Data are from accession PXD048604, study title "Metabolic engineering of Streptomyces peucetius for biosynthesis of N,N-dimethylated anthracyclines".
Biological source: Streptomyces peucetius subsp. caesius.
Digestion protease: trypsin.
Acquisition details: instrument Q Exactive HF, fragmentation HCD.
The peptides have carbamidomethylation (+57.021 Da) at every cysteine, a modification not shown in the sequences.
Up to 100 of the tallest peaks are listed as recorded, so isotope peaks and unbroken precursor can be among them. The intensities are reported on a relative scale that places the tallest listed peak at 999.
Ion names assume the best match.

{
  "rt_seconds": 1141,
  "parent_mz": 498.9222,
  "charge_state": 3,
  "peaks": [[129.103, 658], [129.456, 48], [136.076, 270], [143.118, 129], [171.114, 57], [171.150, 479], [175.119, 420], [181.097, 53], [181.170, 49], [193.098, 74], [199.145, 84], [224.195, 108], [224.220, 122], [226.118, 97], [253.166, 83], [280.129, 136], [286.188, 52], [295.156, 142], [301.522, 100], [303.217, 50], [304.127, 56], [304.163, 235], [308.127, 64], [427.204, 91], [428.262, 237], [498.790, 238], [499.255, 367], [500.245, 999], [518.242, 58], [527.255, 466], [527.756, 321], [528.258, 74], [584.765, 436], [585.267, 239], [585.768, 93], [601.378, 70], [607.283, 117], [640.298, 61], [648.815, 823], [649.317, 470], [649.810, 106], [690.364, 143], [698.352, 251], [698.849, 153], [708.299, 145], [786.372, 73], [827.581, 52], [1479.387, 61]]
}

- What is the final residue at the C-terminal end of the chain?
  Arginine, written R.

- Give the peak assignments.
  136.076 is Y immonium, 171.150 is a2, 175.119 is y1, 199.145 is b2, 295.156 is y4++, 304.163 is y2, 500.245 is VDRE internal, 518.242 is y8-H2O++, 527.255 is y8++, 527.756 is y8++ isotope, 528.258 is y8++ 2nd isotope, 584.765 is y9++, 585.267 is y9++ isotope, 585.768 is y9++ 2nd isotope, 640.298 is y10-NH3++, 648.815 is y10++, 649.317 is y10++ isotope, 698.352 is y11++, 698.849 is y11++ isotope, 786.372 is y6-NH3

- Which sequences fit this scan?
  VVKDSYVDREER
P(correct): 99%
Runners-up: n/a

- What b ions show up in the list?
  b2.

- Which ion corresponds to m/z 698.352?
  m/z 698.352 is labelled y11++, which refers to the last 11 residues (VKDSYVDREER), charge 2+.

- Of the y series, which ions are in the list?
  y1, y2, y4, y8, y9, y10 and y11.

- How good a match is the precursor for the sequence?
  Against the calculated m/z of 498.9231, the error is -1.8 ppm.